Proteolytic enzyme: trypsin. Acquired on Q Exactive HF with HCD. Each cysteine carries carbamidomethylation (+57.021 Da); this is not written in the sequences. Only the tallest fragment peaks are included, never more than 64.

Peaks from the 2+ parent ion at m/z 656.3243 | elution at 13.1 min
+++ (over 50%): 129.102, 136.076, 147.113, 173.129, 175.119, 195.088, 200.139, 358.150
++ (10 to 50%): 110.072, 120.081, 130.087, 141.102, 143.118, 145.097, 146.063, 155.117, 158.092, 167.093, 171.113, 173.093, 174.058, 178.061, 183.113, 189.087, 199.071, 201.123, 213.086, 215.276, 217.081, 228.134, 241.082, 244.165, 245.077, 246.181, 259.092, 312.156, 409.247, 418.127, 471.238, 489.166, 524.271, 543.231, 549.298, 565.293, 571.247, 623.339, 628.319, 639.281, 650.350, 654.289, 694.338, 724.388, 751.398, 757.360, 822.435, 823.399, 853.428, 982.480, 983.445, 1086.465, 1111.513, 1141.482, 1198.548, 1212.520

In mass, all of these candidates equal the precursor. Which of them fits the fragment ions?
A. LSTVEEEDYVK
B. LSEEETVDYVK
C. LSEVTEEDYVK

The peptide is LSEEETVDYVK (B).

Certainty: 99%
Matched peaks: 147.113 = y1, 246.181 = y2, 409.247 = y3, 524.271 = y4, 623.339 = y5, 724.388 = y6, 853.428 = y7, 982.480 = y8, 1111.513 = y9, 1198.548 = y10, 201.123 = b2, 129.102 = y1-H2O, 130.087 = y1-NH3, 183.113 = b2-H2O, 312.156 = b3-H2O, 173.129 = a2, 136.076 = imm(Y)